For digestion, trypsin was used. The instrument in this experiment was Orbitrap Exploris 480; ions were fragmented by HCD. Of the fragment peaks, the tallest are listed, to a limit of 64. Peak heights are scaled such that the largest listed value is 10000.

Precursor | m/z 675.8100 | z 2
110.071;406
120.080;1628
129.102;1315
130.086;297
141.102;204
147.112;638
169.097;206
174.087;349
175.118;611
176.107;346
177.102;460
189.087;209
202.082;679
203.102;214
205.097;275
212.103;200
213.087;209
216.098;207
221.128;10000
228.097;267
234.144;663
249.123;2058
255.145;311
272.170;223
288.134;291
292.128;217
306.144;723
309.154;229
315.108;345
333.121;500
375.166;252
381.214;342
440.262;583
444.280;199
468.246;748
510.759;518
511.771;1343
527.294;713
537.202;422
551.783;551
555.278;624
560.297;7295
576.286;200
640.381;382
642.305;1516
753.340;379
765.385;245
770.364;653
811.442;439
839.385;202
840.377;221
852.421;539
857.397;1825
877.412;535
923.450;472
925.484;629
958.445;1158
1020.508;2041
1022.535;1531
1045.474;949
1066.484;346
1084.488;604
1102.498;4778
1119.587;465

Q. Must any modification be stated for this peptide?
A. No, nothing to report.

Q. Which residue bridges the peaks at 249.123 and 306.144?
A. The difference is 57.021, which corresponds to glycine (G), residue mass 57.021.

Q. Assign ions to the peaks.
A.
y1 +K: 147.112
y2 +S: 234.144
y3 +F: 381.214
y4 +S: 468.246
y5 +S: 555.278
y6 +S: 642.305
y7 +Q: 770.364
y8 +S: 857.397
y9 +T: 958.445
y10 +S: 1045.474
y11 +G: 1102.498
b2 +TF: 249.123
b3 +G: 306.144
y1-H2O: 129.102
y1-NH3: 130.086
y7-NH3: 753.340
y8-H2O: 839.385
y8-NH3: 840.377
y11-H2O: 1084.488
b3-H2O: 288.134
b4-H2O: 375.166
a2: 221.128
internal FG-CO: 177.102
internal ST: 189.087
internal FG: 205.097
internal SQ: 216.098
internal FGS: 292.128
F immonium: 120.080

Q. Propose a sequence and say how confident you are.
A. TFGSTSQSSSFSK
Estimated confidence: secure, 99%

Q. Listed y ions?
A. y1, y2, y3, y4, y5, y6, y7, y8, y9, y10 and y11.

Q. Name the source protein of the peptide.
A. Zinc finger protein 644 (ZNF644, Q9H582), residues 664 to 676.

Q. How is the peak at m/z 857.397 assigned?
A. mz=857.397; ion=y8; description=the last 8 residues (SQSSSFSK), charge 1+

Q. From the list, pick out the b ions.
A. b2 and b3.